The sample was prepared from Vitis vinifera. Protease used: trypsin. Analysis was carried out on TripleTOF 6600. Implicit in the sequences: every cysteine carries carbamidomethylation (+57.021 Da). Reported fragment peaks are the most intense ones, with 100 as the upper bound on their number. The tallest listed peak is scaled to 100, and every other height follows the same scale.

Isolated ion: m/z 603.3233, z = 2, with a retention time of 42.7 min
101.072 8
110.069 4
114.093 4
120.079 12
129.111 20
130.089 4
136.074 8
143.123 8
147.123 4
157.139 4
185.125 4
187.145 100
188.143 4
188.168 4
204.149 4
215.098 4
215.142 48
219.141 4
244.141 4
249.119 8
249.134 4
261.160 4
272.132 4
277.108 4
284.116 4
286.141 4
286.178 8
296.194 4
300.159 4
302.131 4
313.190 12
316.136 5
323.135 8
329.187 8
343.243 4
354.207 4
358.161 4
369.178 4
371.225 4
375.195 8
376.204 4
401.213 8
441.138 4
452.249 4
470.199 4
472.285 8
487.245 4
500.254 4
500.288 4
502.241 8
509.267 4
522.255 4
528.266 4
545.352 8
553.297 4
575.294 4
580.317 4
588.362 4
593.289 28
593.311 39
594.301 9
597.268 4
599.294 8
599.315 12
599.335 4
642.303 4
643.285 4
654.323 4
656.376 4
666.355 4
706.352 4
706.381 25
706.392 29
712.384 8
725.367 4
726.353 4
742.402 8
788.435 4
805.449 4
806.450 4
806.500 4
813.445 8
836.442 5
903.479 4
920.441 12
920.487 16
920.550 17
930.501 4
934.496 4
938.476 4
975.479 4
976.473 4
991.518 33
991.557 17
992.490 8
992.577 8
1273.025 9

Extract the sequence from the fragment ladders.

Since the precursor at m/z 603.3233 has charge 2+, its neutral mass is 1204.632 Da.

Reading from the C-terminal end, the y series starts at water plus a proton (19.018):
y2 261.160: +242.142 = a gap consistent with E + L/I, or K + N
y3 375.195: +114.035 = N
y4 522.255: +147.060 = F
y5 593.311: +71.056 = A
y6 706.392: +113.081 = L/I
y7 805.449: +99.057 = V
y8 920.487: +115.038 = D
y9 991.518: +71.031 = A
From the end of the y ladder to the whole peptide (MH+): 214.12 = a gap consistent with L/I + T

b ions, from the N-terminus, starting at a proton (1.007):
b2 215.142: +214.135 = a gap consistent with L/I + T
b3 286.178: +71.036 = A
b4 401.213: +115.035 = D
b5 500.288: +99.075 = V

So far the sequence reads <gap 214.135>ADVLAFN<gap 242.142>, with masses in place of the unread parts. Each L may be isoleucine.

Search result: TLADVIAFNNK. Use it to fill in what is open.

TL weighs 214.132, for the gap of 214.135.
NK weighs 242.138, for the gap of 242.142.
The peptide's calculated mass is 1204.645 Da.

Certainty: very likely
Peak annotations: y2 261.160, y3 375.195, y4 522.255, y5 593.311, y6 706.392, y7 805.449, y8 920.487, y9 991.518, b2 215.142, b3 286.178, b4 401.213, b5 500.288, y1-NH3 130.089, y3-NH3 358.161, y7-NH3 788.435, y8-NH3 903.479, y8-NH3²⁺ 452.249, y9-H2O²⁺ 487.245, b7-H2O 666.355, b8-H2O 813.445, a2 187.145, a5 472.285, internal-ADV 286.141, internal-LAD 300.159, imm F 120.079, y3+i 376.204, y7+i 806.450